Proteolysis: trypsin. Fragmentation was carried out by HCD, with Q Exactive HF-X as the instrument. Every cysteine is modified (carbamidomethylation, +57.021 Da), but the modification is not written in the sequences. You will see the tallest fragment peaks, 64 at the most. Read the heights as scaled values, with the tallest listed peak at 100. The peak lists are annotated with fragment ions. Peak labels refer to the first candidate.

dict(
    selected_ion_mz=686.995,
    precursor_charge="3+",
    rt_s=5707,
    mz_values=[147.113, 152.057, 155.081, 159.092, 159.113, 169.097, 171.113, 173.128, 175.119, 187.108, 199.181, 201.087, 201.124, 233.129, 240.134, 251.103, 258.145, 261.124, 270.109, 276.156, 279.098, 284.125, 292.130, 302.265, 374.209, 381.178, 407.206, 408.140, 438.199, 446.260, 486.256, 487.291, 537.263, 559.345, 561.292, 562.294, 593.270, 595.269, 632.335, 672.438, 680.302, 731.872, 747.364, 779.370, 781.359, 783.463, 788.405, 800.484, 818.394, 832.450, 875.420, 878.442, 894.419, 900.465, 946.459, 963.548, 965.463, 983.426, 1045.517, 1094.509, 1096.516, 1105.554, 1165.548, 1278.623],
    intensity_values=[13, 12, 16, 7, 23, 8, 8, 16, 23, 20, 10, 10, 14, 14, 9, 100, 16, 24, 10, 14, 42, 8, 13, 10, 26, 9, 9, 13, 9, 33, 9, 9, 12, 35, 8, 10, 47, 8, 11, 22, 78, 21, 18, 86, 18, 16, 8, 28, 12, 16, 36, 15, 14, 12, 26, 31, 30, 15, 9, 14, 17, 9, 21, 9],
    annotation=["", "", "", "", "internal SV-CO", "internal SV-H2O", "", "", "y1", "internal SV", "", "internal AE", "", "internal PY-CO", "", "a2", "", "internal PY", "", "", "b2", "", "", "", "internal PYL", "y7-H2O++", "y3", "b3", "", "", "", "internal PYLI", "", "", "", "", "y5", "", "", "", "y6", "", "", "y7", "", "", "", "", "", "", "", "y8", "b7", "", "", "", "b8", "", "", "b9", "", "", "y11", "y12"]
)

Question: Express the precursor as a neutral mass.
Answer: Mass (neutral) 2057.963 Da, computed as (m/z − 1.00728) × 3.

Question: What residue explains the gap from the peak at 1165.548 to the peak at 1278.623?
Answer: Difference 113.075, in line with leucine or isoleucine (L/I) (residue mass 113.084).

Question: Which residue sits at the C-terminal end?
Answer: R, arginine.

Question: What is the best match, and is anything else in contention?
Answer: DYEPYLIAESVVSGETMR, confident
Apparently also in the isolation window: GPPADVDTTELYQILGIEK (3+, m/z 687.03): y1 147.113, b2 155.081, y2 276.156, b5 438.199, y4 446.260, b6 537.263, y5 559.345, y7 800.484, y8 963.548, b10 983.426, b11 1096.516